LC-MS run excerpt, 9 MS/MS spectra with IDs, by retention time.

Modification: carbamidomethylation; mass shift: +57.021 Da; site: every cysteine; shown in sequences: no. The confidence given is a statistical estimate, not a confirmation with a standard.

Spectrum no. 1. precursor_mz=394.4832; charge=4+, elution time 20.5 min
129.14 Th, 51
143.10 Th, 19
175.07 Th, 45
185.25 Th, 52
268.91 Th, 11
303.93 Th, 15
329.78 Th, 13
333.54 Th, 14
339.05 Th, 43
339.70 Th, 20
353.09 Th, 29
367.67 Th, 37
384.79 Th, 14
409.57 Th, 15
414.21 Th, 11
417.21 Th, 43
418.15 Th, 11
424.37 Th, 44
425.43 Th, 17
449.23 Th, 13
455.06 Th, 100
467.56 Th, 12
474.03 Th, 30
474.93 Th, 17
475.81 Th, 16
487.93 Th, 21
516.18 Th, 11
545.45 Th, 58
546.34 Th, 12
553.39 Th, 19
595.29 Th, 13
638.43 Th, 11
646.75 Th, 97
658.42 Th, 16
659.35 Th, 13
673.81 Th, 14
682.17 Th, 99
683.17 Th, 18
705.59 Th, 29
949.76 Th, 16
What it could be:
* IVAGERPGHLKLER (prob. 99%)
Modified residues: none | Precursor mass error: -1.0 ppm | Cleavages seen: 7 of 13 | Source protein: 8-amino-7-oxononanoate synthase (rkpG, A0A1S1P5A9) | Residues: 128-141 | Observed mass: 1573.904 Da
Ions assigned:
175.07 → y1
417.21 → y3
545.45 → y4
658.42 → y5
329.78 → y5(2+)
553.39 → y9(2+)
646.75 → y11(2+)
682.17 → y12(2+)
455.06 → y12(3+)
516.18 → b10(2+)
185.25 → a2
418.15 → y3 M+1
546.34 → y4 M+1

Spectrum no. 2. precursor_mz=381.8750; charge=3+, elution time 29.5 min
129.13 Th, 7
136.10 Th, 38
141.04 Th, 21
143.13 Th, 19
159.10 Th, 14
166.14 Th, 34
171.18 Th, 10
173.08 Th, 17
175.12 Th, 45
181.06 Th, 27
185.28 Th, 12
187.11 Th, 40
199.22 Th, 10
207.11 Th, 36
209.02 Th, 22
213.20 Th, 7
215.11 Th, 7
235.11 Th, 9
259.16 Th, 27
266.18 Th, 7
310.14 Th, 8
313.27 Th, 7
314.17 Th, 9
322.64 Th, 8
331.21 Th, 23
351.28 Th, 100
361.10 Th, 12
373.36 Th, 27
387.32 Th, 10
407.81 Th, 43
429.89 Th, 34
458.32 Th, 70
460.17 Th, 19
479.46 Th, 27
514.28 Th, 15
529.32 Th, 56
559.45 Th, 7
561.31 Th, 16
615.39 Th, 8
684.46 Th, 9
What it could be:
* ADVILDADRR (prob. 99%)
Modified residues: none | Precursor mass error: -1.1 ppm | Cleavages seen: 6 of 9 | Source protein: Glycine--tRNA ligase beta subunit (glyS, B7KUK7) | Residues: 215-224 | Observed mass: 1142.603 Da
Ions assigned:
175.12 → y1
331.21 → y2
166.14 → y2(2+)
259.16 → y4(2+)
373.36 → y6(2+)
429.89 → y7(2+)
479.46 → y8(2+)
187.11 → b2
313.27 → y2-H2O
159.10 → a2

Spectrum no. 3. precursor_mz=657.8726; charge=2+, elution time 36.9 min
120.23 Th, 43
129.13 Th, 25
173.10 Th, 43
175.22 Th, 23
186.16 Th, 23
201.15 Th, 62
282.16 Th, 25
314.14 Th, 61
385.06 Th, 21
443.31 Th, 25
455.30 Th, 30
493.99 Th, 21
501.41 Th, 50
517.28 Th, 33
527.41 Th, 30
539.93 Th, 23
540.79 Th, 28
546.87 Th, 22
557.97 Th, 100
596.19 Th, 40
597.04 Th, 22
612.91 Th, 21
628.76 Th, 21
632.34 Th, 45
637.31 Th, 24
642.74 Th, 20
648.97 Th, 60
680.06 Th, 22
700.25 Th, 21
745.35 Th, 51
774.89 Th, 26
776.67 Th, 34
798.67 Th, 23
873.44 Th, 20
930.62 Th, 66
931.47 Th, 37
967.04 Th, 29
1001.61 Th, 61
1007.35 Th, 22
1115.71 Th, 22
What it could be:
* SILAGKIDEAAAR (prob. 99%)
Modified residues: none | Precursor mass error: +0.3 ppm | Cleavages seen: 8 of 12 | Observed mass: 1313.731 Da
Ions assigned:
175.22 → y1
517.28 → y5
632.34 → y6
745.35 → y7
873.44 → y8
930.62 → y9
1001.61 → y10
501.41 → y10(2+)
557.97 → y11(2+)
201.15 → b2
314.14 → b3
173.10 → a2
648.97 → prec-H2O(2+)
931.47 → y9 M+1

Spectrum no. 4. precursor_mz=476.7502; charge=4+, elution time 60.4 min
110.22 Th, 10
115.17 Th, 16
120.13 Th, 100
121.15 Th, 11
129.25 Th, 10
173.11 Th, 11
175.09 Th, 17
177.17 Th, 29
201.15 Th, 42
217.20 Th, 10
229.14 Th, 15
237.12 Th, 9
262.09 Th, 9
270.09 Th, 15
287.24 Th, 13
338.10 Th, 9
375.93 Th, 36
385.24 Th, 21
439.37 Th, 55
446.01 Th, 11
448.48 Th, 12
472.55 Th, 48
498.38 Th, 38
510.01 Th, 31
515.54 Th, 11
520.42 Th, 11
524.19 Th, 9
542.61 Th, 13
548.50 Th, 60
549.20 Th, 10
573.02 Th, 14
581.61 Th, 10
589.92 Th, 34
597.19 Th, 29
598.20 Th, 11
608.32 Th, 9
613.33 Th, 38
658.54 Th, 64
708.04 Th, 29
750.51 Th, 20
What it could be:
* GGFDIVHNNSLHDLPLR (prob. 99%)
Modified residues: none | Precursor mass error: +0.9 ppm | Cleavages seen: 11 of 16 | Observed mass: 1902.972 Da
Ions assigned:
175.09 → y1
385.24 → y3
498.38 → y4
613.33 → y5
750.51 → y6
375.93 → y6(2+)
589.92 → y10(2+)
658.54 → y11(2+)
439.37 → y11(3+)
708.04 → y12(2+)
510.01 → y13(3+)
548.50 → y14(3+)
115.17 → b2
262.09 → b3
110.22 → imm H
120.13 → imm F

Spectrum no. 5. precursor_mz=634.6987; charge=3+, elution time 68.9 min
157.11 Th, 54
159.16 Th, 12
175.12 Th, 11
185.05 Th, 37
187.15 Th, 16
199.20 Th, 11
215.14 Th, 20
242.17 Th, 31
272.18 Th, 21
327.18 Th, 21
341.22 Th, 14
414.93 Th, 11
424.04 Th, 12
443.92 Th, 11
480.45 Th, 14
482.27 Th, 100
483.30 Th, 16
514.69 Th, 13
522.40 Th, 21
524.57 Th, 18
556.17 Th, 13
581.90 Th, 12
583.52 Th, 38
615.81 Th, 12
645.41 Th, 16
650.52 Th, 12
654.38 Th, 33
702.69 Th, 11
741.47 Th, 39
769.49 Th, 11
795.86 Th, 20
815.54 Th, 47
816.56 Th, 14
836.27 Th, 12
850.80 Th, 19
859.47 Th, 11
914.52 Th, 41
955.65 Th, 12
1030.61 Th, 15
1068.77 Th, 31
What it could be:
* ALQADVHVLTLSATPIPR (prob. 99%)
Modified residues: none | Precursor mass error: +0.4 ppm | Cleavages seen: 11 of 17 | Source protein: Transcription-repair-coupling factor (mfd, A0AAX3WE50) | Residues: 789-806 | Observed mass: 1901.074 Da
Ions assigned:
175.12 → y1
272.18 → y2
482.27 → y4
583.52 → y5
654.38 → y6
741.47 → y7
955.65 → y9
1068.77 → y10
702.69 → y13(2+)
795.86 → y15(2+)
859.47 → y16(2+)
185.05 → b2
1030.61 → b10-H2O
615.81 → b12-H2O(2+)
157.11 → a2 or y1-H2O
483.30 → y4 M+1

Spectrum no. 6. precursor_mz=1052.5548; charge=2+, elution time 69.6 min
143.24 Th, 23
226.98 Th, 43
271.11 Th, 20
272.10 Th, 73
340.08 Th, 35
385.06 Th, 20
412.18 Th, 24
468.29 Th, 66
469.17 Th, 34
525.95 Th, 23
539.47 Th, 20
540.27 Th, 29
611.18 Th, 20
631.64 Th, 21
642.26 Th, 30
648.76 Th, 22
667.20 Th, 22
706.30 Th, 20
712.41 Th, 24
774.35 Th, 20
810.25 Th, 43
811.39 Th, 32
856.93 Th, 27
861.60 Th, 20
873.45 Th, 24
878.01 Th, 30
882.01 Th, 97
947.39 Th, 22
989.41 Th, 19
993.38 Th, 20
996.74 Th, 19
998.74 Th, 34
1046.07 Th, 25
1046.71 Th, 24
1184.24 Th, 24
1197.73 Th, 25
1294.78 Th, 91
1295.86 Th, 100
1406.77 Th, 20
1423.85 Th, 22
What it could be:
* AAEAPELQPAEGQVNLTLPR (prob. 90%)
Modified residues: none | Precursor mass error: -0.5 ppm | Cleavages seen: 4 of 19 | Observed mass: 2103.095 Da
Ions assigned:
385.06 → y3
1197.73 → y11
1294.78 → y12
143.24 → b2
810.25 → b8
468.29 → y4-H2O
412.18 → a5
272.10 → y2 or b3

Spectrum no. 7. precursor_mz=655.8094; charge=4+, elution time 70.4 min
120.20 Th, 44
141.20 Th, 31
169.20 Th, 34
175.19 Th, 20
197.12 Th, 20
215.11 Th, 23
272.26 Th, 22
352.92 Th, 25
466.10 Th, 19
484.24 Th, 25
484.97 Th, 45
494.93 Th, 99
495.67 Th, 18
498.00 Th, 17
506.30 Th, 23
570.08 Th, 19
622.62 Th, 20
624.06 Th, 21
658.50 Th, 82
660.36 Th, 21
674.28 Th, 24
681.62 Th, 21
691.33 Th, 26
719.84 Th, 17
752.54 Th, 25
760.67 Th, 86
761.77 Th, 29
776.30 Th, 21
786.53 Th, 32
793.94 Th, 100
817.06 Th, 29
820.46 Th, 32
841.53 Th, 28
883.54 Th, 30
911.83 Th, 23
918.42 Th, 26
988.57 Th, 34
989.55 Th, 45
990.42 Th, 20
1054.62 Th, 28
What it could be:
* GHNVLHPMGWDAFGLPAENAAMER (prob. 90%)
Modified residues: none | Precursor mass error: -1.0 ppm | Cleavages seen: 6 of 23 | Source protein: Leucine--tRNA ligase (leuS, A0A2N9AUK5) | Residues: 84-107 | Observed mass: 2619.208 Da
Ions assigned:
175.19 → y1
506.30 → y4
691.33 → y6
820.46 → y7
988.57 → y9
494.93 → y9(2+)
760.67 → b14(2+)
817.06 → b15(2+)
674.28 → y6-NH3
658.50 → b12(2+) or b6
120.20 → imm F

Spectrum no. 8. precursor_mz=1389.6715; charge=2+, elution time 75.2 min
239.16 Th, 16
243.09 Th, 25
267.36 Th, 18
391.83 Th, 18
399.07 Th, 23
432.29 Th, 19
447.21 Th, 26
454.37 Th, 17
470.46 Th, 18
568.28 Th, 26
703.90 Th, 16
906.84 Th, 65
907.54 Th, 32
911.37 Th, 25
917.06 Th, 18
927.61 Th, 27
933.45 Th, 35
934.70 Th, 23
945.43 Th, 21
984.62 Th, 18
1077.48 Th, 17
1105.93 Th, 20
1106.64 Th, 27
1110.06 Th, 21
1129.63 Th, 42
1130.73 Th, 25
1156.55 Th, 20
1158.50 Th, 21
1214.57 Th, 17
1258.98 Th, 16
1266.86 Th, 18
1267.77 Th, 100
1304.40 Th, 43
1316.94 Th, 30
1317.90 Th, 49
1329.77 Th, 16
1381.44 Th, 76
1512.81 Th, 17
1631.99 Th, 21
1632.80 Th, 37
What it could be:
* (pyro)-QTLQNPWDAFAEKHPVGSEVEGEVK (prob. 90%)
Modified residues: cyclisation to pyroglutamate on the N-terminus | Precursor mass error: -0.4 ppm | Cleavages seen: 8 of 24 | Source protein: 30S ribosomal protein S1 (rpsA, A0A1S1P200) | Residues: 358-382 | Observed mass: 2777.328 Da
Ions assigned:
432.29 → y4
933.45 → y9
1129.63 → y11
1266.86 → y12
906.84 → y17(2+)
1105.93 → y20(2+)
454.37 → b4
568.28 → b5
1512.81 → b13
1316.94 → b24(2+)
1632.80 → b14-NH3
1156.55 → a10
1130.73 → y11 M+1

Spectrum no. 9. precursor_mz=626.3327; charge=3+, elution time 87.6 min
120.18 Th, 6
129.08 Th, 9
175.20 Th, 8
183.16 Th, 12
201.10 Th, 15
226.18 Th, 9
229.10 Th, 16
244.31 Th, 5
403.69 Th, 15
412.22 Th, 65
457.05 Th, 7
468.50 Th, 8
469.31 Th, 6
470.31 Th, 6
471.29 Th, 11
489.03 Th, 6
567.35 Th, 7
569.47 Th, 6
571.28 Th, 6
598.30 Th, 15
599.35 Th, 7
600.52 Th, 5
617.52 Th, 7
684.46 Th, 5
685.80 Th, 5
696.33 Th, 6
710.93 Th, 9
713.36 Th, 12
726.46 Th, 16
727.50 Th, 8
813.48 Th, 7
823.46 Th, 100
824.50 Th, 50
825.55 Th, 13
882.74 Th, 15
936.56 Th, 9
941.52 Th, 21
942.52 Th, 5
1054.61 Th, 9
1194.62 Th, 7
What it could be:
* IDLDKVEQLPQEFFR (prob. 99%)
Modified residues: none | Precursor mass error: +1.7 ppm | Cleavages seen: 10 of 14 | Source protein: Transaldolase (tal, A0AAX3WE21) | Residues: 713-727 | Observed mass: 1875.976 Da
Ions assigned:
175.20 → y1
598.30 → y4
726.46 → y5
823.46 → y6
412.22 → y6(2+)
936.56 → y7
710.93 → y11(2+)
882.74 → y14(2+)
229.10 → b2
684.46 → b6
813.48 → b7
941.52 → b8
471.29 → b8(2+)
1054.61 → b9
201.10 → a2
468.50 → y11-H2O(3+) or y7(2+)
120.18 → imm F
599.35 → y4 M+1
727.50 → y5 M+1
824.50 → y6 M+1
942.52 → b8 M+1

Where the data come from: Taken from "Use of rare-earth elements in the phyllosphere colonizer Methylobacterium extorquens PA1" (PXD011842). The sample was taken from Methylorubrum extorquens PA1. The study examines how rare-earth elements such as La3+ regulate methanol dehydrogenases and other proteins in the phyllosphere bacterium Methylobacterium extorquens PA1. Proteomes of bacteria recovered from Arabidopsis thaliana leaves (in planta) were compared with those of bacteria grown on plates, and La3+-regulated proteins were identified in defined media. Conditions of this sample: strain: PA1; material: bacterial cells. Proteins were cut into peptides with trypsin. Instrument = Orbitrap Fusion; fragmentation = HCD. Low-resolution MS/MS; allow 0.5 m/z on fragment masses.